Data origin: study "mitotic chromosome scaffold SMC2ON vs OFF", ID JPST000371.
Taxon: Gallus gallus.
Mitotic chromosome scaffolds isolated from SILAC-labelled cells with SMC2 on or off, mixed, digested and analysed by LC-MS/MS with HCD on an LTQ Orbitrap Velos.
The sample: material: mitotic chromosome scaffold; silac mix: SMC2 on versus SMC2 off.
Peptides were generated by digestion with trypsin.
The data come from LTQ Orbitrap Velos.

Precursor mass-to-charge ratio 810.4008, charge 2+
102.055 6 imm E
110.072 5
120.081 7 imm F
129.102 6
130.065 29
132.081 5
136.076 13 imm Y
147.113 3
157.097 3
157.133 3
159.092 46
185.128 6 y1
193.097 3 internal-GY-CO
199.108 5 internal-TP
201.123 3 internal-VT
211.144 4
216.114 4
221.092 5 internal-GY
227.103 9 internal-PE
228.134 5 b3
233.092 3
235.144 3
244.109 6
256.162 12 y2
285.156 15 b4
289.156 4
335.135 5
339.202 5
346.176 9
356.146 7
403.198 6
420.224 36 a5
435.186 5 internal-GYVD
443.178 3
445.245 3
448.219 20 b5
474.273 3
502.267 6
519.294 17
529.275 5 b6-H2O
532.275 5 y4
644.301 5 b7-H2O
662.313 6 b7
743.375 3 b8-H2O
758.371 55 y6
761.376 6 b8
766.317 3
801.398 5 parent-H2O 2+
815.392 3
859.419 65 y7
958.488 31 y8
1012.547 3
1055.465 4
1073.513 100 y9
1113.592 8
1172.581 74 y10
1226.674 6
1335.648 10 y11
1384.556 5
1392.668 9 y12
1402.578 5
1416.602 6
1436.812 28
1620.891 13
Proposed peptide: GGLGYVDVTPEFEAR[Label:13C(6)15N(4)]
Confidence in the match: 0.99
Other possibilities: none close
Elemental formula: C66[13C]6H108N14[15N]4O24; Monoisotopic mass: 1618.7867 Da; Error: +0.2 ppm; Source protein: Tyrosine-protein kinase BAZ1B (BAZ1B, A0A8V1AMK9); Species: Gallus gallus; Measured neutral mass: 1618.787 Da